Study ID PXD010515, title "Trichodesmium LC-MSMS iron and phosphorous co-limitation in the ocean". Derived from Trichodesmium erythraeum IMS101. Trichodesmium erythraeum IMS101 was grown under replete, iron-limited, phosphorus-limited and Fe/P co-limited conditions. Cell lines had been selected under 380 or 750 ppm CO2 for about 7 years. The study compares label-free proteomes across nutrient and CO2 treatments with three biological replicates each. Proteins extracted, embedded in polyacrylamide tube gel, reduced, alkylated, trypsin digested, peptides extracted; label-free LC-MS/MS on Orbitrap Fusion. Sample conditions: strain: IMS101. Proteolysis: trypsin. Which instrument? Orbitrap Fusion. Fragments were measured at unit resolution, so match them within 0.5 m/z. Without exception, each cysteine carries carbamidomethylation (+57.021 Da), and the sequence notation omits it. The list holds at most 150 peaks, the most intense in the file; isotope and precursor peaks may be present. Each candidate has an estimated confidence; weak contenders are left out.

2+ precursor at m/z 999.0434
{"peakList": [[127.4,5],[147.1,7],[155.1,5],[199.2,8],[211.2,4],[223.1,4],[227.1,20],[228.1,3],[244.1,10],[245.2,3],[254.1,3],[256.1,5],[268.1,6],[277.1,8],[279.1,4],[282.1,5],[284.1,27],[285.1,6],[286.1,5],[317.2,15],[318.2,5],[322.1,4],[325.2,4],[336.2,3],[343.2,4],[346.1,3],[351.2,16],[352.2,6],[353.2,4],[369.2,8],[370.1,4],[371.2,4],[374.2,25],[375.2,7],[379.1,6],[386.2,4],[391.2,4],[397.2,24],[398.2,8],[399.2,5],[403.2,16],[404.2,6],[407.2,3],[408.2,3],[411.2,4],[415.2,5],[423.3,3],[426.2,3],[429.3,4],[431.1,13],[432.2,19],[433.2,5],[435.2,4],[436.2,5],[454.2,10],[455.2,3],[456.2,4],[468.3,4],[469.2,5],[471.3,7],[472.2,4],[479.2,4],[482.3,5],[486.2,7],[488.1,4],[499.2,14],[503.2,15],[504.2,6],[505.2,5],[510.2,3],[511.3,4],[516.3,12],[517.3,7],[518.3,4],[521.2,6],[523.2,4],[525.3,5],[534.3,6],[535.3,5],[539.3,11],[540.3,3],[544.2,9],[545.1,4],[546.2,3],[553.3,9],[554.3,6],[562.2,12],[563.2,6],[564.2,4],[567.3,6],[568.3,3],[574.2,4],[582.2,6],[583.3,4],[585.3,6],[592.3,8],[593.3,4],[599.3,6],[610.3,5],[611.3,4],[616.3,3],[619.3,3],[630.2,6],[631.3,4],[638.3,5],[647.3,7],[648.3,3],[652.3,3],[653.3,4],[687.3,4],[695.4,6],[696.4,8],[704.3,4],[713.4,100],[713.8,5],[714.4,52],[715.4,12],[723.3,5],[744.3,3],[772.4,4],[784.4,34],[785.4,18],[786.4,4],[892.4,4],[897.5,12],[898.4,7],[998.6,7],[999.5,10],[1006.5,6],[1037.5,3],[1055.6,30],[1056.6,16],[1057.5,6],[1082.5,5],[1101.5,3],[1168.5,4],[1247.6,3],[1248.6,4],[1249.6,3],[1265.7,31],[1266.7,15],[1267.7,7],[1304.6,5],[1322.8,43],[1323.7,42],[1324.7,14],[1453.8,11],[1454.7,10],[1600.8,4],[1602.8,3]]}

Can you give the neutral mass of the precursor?
Taking the proton mass 1.00728 off the m/z and then multiplying by 2 gives 1996.072 Da.

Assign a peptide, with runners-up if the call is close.
IGPEFMGPLGTLAPLADGLK
Chance of being right: 99%

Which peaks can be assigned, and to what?
mz,ion
147.1,y1 +K
317.2,y3 +GL
432.2,y4 +D
503.2,y5 +A
616.3,y6 +L
713.4,y7 +P
784.4,y8 +A
897.5,y9 +L
1055.6,y11 +GT
1265.7,y13 +PL
1322.8,y14 +G
1453.8,y15 +M
1600.8,y16 +F
268.1,b3 +IGP
397.2,b4 +E
544.2,b5 +F
415.2,y4-NH3
486.2,y5-NH3
599.3,y6-NH3
695.4,y7-H2O
696.4,y7-NH3
379.1,b4-H2O
1082.5,b11-H2O
369.2,a4
516.3,a5
647.3,a6
704.3,a7
398.2,b4 iso1
433.2,y4 iso1
504.2,y5 iso1
785.4,y8 iso1
898.4,y9 iso1
1056.6,y11 iso1
1266.7,y13 iso1
1323.7,y14 iso1
1454.7,y15 iso1

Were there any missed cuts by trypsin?
No site was missed.